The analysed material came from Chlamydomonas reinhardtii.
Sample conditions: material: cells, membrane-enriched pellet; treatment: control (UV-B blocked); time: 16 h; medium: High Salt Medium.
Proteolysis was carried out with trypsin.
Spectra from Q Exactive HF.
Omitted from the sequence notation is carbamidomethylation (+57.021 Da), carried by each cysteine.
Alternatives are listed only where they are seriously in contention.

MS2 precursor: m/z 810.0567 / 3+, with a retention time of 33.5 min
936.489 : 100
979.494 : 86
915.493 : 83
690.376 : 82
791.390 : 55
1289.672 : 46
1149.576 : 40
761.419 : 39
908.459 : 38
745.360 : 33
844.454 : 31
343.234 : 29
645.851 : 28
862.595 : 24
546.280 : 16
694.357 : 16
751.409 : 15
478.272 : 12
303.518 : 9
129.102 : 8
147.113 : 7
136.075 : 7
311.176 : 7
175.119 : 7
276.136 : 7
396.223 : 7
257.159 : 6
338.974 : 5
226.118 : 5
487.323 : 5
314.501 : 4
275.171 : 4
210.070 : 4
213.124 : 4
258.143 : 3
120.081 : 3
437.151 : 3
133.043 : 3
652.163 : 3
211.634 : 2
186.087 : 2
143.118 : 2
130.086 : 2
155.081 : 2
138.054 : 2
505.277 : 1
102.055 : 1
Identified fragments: y1 (147.11) | y3 (343.23) | y6 (690.38) | y7 (761.42) | y8 (908.46) | y9 (979.49) | y11 (1149.58) | y1-18 (129.10) | y1-17 (130.09) | y8-64 (844.45) | y9-64 (915.49) | Imm-E (102.06) | Imm-C(cam) (133.04) | Imm-Y (136.08)
Peptide: LKM[+15.9949]GSTDAEGLCGIAM[+15.9949]APSYPVK (confidence 90%)
Mods: oxidation on M3 and oxidation on M16; Calculated monoisotopic mass: 2427.1484 Da; Matched intensity: 51%; Cleavages seen: 7 of 22; Protein: Uncharacterized protein (CHLRE_09g407700v5, A0A2K3DFE4); Location: 332-354; Order not shown by the fragments: L1-C12, G13-I14, P18-Y20, P21-V22